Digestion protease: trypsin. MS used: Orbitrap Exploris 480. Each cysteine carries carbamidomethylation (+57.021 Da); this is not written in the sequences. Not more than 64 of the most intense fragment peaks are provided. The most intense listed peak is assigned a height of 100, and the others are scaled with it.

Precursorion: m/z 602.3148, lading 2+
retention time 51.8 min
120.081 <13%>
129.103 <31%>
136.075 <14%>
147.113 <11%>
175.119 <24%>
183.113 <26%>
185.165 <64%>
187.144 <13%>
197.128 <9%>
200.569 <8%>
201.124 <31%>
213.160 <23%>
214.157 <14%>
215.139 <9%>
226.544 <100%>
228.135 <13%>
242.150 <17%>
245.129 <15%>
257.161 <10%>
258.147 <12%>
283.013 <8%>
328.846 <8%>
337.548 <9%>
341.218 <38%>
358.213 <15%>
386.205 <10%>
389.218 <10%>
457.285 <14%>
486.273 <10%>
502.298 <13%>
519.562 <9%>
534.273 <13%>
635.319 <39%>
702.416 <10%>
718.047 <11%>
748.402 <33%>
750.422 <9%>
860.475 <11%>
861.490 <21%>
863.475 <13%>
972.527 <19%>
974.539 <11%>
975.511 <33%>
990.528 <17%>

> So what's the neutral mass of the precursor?
Take the m/z, subtract 1.00728, multiply what remains by 2, and you get 1202.615 Da.

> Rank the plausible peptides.
EVDGTSLLVDR (99%)

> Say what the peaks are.
175.119 is y1, 389.218 is y3, 502.298 is y4, 702.416 is y6, 860.475 is y8, 975.511 is y9, 201.124 is a2
Probable second peptide in the scan: IVQILTMQQK (2+, m/z 601.35): 147.113 is y1, 213.160 is b2, 341.218 is b3, 534.273 is y4, 635.319 is y5, 748.402 is y6, 861.490 is y7